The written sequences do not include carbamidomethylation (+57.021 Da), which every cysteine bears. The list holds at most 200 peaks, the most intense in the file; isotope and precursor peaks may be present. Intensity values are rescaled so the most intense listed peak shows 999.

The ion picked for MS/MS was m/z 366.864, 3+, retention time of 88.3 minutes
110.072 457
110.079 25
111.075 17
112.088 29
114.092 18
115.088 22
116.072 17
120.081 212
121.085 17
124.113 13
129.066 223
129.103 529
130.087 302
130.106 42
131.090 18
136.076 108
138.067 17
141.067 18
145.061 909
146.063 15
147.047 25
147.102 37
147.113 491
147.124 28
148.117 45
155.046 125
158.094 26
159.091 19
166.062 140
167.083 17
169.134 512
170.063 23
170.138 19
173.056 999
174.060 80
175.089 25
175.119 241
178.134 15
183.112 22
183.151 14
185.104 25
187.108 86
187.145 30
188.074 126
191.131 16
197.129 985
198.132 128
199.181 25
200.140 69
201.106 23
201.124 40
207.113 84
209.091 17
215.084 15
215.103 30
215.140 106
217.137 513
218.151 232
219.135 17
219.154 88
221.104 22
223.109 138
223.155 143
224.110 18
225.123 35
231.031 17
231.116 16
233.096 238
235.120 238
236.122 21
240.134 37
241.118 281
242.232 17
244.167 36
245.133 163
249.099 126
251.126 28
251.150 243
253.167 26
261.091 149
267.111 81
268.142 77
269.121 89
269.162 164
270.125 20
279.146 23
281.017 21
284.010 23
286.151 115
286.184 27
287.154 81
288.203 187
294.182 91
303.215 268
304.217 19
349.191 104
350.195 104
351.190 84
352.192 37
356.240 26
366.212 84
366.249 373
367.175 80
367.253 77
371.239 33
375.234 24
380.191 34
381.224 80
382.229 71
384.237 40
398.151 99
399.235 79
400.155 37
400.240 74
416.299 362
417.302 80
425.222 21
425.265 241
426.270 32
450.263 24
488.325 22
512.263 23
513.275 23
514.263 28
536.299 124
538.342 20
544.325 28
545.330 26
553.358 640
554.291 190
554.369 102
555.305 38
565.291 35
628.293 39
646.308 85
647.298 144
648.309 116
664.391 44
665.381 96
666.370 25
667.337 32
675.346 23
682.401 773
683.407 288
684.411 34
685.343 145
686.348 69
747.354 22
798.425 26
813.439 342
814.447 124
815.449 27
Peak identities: b1 at 173.056, a1 at 145.061, y5 at 682.401, y4 at 553.358, y1-H2O at 129.103, y1 at 147.113, imm(H) at 110.072, y3 at 416.299, y6 at 813.439, y1-NH3 at 130.087, y5 13C at 683.407, y2 at 303.215, y6 13C at 814.447, EHIR internal at 536.299, MEH internal at 398.151, y3 13C at 417.302, b1 13C at 174.060, y3-NH3++ at 200.140, y1 13C at 148.117, y5-H2O at 664.391, y1-H2O 13C at 130.106, EHI internal at 380.191, y5 13C2 at 684.411, imm(R-NH3) at 112.088, y6 13C2 at 815.449, y2 13C at 304.217, y1-NH3 13C at 131.090, imm(H) 13C at 111.075, a1 13C at 146.063
Rank 1: [Carbamyl]-EIMEHIRK
Estimated probability: 99%
PTMs: carbamylation on the N-terminus
Bonds covered: 7 of 7
From protein: Small ribosomal subunit protein mS25 (MRPS25, P82663)
Residues: 97-104
Stretches of unproven order: none

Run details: Species: Homo sapiens. Conditions of this sample: strain: HEK293T; material: cells; method: Q Exactive, data-dependent MS/MS. The digest was prepared with trypsin. Fragmentation used: HCD.